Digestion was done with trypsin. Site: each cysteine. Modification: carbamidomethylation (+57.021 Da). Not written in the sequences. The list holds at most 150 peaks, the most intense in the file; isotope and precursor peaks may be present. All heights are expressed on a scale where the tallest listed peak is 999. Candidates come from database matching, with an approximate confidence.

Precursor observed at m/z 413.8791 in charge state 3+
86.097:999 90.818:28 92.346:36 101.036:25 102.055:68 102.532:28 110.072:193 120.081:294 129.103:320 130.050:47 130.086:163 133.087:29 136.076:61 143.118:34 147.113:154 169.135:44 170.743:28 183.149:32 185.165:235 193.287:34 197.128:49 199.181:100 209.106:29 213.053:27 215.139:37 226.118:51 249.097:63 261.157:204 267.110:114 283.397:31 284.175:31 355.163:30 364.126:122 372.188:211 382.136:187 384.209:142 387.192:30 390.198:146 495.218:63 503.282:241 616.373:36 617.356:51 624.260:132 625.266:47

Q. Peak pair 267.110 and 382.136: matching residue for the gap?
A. A gap of 115.026 fits aspartate (D), residue mass 115.027.

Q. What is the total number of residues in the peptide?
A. It contains 10 residues.

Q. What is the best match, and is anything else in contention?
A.
#1 EHDIEIIENK (99%)

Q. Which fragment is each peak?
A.
- L/I immonium, 86.097
- a1, 102.055
- H immonium, 110.072
- y1-H2O, 129.103
- y1-NH3, 130.086
- y1, 147.113
- b2-H2O, 249.097
- y2, 261.157
- b2, 267.110
- b3-H2O, 364.126
- y3-H2O, 372.188
- b3, 382.136
- y3, 390.198
- b4, 495.218
- y4, 503.282
- y5, 616.373
- b5, 624.260
- b5 isotope, 625.266

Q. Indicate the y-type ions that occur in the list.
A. y1, y2, y3, y4 and y5.